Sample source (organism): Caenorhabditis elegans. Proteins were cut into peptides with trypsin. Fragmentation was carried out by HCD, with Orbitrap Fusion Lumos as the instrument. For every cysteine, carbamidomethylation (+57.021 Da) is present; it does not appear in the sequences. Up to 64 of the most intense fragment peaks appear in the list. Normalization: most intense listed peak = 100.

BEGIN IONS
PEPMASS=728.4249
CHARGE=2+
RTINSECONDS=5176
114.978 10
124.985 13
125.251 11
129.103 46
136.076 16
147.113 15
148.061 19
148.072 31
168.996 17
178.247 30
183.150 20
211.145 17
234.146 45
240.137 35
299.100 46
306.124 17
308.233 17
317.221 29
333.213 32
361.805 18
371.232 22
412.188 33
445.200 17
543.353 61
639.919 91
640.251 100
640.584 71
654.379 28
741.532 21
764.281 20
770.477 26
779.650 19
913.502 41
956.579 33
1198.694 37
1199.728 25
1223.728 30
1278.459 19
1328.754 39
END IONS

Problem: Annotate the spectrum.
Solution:
y1 +K: 147.113
y2 +S: 234.146
y3 +V: 333.213
y5 +PI: 543.353
y7 +VQ: 770.477
y9 +SV: 956.579
y11 +LE: 1198.694
b3 +KEL: 371.232
b8: 913.502
y1-H2O: 129.103
y6-NH3: 654.379
b2-H2O: 240.137

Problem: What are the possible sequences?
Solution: KELESVVQPIVSK (0.99)

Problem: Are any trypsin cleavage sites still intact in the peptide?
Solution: It contains 1, located after K1.

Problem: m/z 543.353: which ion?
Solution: Ion y5 is the peak at m/z 543.353: the last 5 residues (PIVSK), charge 1+.

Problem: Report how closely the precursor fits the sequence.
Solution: A theoretical m/z of 728.4245 puts the error at +0.6 ppm.

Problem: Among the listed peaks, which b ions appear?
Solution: b3 and b8.